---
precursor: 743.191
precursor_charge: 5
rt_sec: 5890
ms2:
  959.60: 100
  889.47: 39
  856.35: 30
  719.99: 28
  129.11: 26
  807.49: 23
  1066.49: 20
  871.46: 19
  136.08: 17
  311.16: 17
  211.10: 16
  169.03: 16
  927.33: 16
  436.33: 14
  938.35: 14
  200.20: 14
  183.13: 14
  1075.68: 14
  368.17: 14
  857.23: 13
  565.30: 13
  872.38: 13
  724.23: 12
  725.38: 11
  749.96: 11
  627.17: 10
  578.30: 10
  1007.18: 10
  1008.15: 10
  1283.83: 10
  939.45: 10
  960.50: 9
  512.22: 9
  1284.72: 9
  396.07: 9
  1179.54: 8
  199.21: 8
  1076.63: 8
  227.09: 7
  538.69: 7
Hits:
  EGGLGPVNIPLVSDLTHSIAKDYGVLKEEDGVAYR (confidence 0.90)
Calculated monoisotopic mass: 3710.9156 Da | Intensity explained: 58% | Bonds covered: 13 of 34 | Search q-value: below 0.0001 | Stretches of unproven order: E1-N8, P10-L11, S13-T16, S18-A20, Y23-V25, E28-D30, G31-R35
Marked peaks: 136.08 [Imm-Y]; 169.03 [b2-H2O]; 227.09 [b3-NH3]; 396.07 [b5-H2O]; 565.30 [y5]; 724.23 [b8]; 749.96 [y13^2]; 807.49 [y14^2]; 856.35 [y23^3]; 871.46 [y15^2]; 889.47 [y24^3]; 938.35 [y8]; 939.45 [y8 M+1]; 959.60 [y26^3]; 1007.18 [y18^2]; 1066.49 [y9]; 1075.68 [y19^2]; 1179.54 [y10]; 1283.83 [y23^2]

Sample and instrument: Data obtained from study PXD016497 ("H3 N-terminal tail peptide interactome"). Species of origin: Xenopus laevis. Conditions of this sample: material: egg extract; extract: biotinylated H3.3 N-terminal tail peptide pull-down, streptavidin beads. The peptides result from digestion with trypsin. The peptide ions were fragmented by HCD; the mass spectrometer was Orbitrap Fusion. Fragments were measured at unit resolution, so match them within 0.5 m/z.